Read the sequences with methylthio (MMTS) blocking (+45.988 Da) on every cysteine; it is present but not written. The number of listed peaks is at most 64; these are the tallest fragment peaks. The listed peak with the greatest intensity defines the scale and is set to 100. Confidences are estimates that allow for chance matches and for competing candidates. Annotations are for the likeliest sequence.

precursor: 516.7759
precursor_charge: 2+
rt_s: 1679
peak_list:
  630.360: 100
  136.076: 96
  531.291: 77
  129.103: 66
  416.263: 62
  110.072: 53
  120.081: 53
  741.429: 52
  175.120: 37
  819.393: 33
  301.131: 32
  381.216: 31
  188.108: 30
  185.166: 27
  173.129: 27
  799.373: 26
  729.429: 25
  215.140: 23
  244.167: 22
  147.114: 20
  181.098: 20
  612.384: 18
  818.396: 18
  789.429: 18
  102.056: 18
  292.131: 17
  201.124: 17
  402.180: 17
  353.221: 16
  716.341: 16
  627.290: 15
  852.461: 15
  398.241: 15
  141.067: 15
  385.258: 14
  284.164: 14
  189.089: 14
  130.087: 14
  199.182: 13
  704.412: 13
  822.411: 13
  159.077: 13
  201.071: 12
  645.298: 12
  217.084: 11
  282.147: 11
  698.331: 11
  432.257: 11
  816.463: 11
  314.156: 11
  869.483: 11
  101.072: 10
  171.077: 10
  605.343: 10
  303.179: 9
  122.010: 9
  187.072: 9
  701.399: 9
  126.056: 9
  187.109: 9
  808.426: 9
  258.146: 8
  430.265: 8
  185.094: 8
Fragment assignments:
175.120  y1+ +R
385.258  y3+ +PI
612.384  y5+ +LN
741.429  y6+ +E
869.483  y7+ +Q
292.131  b2+ +YQ
852.461  y7-NH3+
101.072  imm(Q)
102.056  imm(E)
136.076  imm(Y)
Suggested sequence: YQELNPIR, probability 0.99
Molecular formula: C46H73N13O14
Calculated mass: 1031.5400 Da
Error: -2.7 ppm
Cleavages seen: 5 of 7
Source protein: Cargo-transport protein YPP1 (YPP1, P46951)
Position in protein: 803-810
Species: Saccharomyces cerevisiae
Precursor neutral mass: 1031.537 Da
Stretches of unproven order: L4-N5, P6-I7
Probably co-isolated: YHTVGSATVVDLQR [z=3] - b2+ 301.131, y2+ 303.179, b3+ 402.180, y3+ 416.263, y4+ 531.291, y5+ 630.360, b6+ 645.298, b7+ 716.341, y6+ 729.429

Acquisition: Sample species: Saccharomyces cerevisiae. Experimental condition: material: mitochondria; method: Orbitrap Exploris 480, DDA positive mode. Digestion of the proteins employed trypsin.